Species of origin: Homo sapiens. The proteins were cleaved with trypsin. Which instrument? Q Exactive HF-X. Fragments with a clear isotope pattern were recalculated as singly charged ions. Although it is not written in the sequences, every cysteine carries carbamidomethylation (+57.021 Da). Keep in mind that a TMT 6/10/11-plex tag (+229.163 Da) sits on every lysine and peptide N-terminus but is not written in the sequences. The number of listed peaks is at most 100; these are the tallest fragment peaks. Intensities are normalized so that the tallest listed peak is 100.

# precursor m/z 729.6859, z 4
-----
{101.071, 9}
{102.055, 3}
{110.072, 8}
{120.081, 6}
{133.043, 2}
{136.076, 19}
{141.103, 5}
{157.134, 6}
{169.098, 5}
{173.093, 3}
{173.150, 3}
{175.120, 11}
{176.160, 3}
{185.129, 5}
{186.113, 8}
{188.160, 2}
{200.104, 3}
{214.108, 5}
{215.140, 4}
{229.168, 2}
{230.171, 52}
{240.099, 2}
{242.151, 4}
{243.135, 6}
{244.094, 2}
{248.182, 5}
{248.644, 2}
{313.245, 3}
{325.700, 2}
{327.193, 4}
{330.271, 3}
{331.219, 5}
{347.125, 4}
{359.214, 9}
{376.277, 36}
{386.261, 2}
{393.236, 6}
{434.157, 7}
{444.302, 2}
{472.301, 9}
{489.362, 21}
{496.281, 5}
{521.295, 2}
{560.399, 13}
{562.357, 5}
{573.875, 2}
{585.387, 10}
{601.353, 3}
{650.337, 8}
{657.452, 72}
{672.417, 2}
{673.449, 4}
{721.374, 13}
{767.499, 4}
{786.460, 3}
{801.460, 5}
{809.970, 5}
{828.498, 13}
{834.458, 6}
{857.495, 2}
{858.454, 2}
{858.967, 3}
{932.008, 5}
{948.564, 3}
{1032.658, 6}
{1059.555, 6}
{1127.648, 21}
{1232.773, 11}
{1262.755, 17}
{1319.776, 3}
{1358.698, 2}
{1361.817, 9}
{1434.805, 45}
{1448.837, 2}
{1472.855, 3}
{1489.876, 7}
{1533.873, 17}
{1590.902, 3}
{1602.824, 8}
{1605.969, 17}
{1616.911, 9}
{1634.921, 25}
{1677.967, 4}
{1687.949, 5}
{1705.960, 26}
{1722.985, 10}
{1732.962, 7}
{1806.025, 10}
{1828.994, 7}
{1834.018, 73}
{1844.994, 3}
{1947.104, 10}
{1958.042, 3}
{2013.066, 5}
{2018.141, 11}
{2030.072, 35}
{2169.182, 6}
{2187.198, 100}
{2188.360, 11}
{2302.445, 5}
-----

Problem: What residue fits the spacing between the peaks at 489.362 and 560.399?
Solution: The separation is 71.037, consistent with alanine (A) at residue mass 71.037.

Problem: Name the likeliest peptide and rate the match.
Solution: YQEALAKGDVTAQIALQPALK - firm, 99%

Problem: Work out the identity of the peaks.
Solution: Q immonium (101.071) | E immonium (102.055) | Y immonium (136.076) | internal PA-CO (141.103) | internal AL-CO (157.134) | internal PA (169.098) | internal TA (173.093) | internal AL (185.129) | internal AQ (200.104) | intact tag (230.171) | internal QI (242.151) | y1 (376.277) | b1 (393.236) | y2 (489.362) | b2 (521.295) | y3 (560.399) | internal AKGD (601.353) | b3 (650.337) | y4 (657.452) | b4 (721.374) | b5 (834.458) | b7 (1262.755) | b8 (1319.776) | b9 (1434.805) | b10 (1533.873) | b11-H2O (1616.911) | b11 (1634.921) | a12 (1677.967) | b12-H2O (1687.949) | b12 (1705.960) | a13 (1806.025) | b13 (1834.018) | b14 (1947.104) | b15 (2018.141)